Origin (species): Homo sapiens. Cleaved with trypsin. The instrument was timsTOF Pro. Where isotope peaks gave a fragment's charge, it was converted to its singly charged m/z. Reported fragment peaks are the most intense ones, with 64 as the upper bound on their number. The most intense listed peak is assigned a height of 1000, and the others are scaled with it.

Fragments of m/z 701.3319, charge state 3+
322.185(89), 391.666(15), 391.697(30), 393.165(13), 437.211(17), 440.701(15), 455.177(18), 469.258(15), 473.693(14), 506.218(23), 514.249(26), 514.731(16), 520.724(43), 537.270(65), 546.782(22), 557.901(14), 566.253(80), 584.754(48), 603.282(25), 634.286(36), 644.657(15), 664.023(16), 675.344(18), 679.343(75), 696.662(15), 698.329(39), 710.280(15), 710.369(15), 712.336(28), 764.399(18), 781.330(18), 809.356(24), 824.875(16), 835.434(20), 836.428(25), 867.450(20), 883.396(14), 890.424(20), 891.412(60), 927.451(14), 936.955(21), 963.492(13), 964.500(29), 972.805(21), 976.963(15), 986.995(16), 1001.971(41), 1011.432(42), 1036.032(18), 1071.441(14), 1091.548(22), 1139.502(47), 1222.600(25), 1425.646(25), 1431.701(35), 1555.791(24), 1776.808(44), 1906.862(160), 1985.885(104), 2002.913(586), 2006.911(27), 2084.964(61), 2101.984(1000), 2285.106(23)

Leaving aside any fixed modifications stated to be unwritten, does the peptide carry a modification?
Yes, namely formylation on K12.

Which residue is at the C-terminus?
R = arginine.

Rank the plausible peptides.
VPENTMHAMQQK[+27.9949]LEDFR
Estimated confidence: highly likely, 90%

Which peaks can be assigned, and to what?
precursor at 2101.984, y16 at 2002.913, y16-NH3 at 1985.885, y2 at 322.185, y4 at 566.253, y5 at 679.343, y8-H2O^2 at 537.270, b10 at 1139.502, y14 at 1776.808, b9 at 1011.432, y16^2 at 1001.971, b11^2 at 634.286, b12^2 at 712.336, K[+27.9949]LED internal at 514.249, y9 at 1222.600, y9-NH3^2 at 603.282, b7 at 809.356, b9^2 at 506.218, y8 at 1091.548, y6 at 835.434, y3 at 437.211, b14-NH3^2 at 824.875, b8^2 at 440.701, y7 at 963.492

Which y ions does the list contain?
y2, y3, y4, y5, y6, y7, y8, y9, y14 and y16.

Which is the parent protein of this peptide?
Alpha-actinin-1 (ACTN1, P12814), residues 301 to 317.